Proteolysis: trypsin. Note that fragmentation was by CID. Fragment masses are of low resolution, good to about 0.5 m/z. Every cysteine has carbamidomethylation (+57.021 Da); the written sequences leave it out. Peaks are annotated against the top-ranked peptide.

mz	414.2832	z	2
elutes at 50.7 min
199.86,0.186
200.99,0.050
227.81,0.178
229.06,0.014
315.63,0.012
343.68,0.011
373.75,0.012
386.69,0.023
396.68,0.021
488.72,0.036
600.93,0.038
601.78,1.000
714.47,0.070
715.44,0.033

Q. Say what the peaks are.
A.
373.75 y3
488.72 y4
601.78 y5

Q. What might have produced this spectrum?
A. IILDLLK
Estimated confidence: secure, 98%

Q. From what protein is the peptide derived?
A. Alpha-amylase (CHLRE_08g362450v5, A0A2K3DGK5), residues 630 to 636.

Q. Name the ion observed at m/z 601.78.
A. It is y5 at m/z 601.78: the last 5 residues (LDLLK), charge 1+.

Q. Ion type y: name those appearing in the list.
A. y3, y4 and y5.

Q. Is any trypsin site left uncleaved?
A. None present.